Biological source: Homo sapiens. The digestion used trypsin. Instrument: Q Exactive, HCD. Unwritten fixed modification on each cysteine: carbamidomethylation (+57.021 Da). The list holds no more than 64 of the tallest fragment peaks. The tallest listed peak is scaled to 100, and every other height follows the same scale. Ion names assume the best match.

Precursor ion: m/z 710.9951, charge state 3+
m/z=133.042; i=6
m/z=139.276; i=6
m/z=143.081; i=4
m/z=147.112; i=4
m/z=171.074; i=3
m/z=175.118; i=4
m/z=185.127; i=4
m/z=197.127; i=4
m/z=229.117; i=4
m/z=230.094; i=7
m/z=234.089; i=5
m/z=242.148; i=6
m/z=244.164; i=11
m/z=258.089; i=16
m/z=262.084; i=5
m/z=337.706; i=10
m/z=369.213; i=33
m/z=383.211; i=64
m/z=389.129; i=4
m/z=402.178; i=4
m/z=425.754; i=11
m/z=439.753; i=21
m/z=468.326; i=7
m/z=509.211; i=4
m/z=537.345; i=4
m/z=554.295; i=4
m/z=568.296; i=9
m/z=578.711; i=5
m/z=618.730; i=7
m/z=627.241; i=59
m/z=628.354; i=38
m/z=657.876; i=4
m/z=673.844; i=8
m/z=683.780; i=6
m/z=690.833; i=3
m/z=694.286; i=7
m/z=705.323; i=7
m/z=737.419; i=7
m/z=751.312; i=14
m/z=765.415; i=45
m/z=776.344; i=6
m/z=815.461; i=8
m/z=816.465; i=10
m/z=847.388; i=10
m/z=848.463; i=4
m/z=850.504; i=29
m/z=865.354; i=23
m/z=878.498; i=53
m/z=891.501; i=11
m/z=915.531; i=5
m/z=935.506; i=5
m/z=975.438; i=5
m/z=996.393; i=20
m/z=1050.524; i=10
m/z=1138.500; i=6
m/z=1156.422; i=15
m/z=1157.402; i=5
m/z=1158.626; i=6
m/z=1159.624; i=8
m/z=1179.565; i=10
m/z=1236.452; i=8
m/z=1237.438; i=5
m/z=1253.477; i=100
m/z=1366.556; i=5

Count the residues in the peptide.
It contains 18 residues.

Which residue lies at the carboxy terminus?
Arginine (R).

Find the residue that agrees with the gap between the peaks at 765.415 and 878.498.
The observed gap, 113.083, agrees with the residue mass of leucine or isoleucine (L/I), 113.084.

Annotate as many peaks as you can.
175.12 is y1 +R; 509.21 is y4 +CSS; 694.29 is y6 +GQ; 751.31 is y7 +G; 865.35 is y8 +N; 996.39 is y9 +M; 1156.42 is y10 +C; 578.71 is y10 2+; 1253.48 is y11 +P; 627.24 is y11 2+; 1366.56 is y12 +L; 683.78 is y12 2+; 468.33 is b4; 628.35 is b5 +C; 765.42 is b6 +H; 383.21 is b6 2+; 878.50 is b7 +L; 439.75 is b7 2+; 568.30 is b9 2+ +PC; 690.83 is b11 2+ +MN; 1236.45 is y11-NH3; 618.73 is y11-NH3 2+; 737.42 is a6; 850.50 is a7; 705.32 is precursor-NH3 3+; 230.09 is internal PC-CO; 258.09 is internal PC; 389.13 is internal PCM; 133.04 is immonium C(cam)

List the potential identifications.
RVVICHLPCMNGGQCSSR, firm, 99%

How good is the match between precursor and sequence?
Calculated m/z 710.9974 implies an error of -3.2 ppm.

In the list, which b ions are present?
b4, b5, b6, b7, b9 and b11.

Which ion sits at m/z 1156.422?
mz=1156.422; ion=y10; description=the last 10 residues (CMNGGQCSSR), charge 1+